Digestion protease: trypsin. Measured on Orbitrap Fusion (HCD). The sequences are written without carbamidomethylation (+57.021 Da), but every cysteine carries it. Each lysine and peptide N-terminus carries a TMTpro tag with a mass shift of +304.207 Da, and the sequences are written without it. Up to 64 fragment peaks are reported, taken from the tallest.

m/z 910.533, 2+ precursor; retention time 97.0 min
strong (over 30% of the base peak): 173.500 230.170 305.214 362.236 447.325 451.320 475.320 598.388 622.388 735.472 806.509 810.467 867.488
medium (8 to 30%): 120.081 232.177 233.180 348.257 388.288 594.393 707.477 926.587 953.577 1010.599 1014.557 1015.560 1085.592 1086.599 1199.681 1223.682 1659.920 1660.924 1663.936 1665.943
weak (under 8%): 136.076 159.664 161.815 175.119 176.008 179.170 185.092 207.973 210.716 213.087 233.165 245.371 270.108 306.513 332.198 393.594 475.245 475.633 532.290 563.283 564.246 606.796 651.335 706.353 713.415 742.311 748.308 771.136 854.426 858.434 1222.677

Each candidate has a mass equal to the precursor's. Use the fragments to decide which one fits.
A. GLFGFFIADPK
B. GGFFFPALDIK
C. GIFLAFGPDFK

Choice C, GIFLAFGPDFK.

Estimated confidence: high, 99%
What each peak is:
mz,ion
120.081,imm. F
185.092,int PD-CO
213.087,int PD
270.108,int GPD
305.214,tag ion
332.198,int FLA
362.236,b1+
447.325,a2+
451.320,y1+
475.320,b2+
594.393,a3+
598.388,y2+
622.388,b3+
707.477,a4+
713.415,y3+
735.472,b4+
806.509,b5+
810.467,y4+
867.488,y5+
953.577,b6+
1010.599,b7+
1014.557,y6+
1085.592,y7+
1222.677,b9+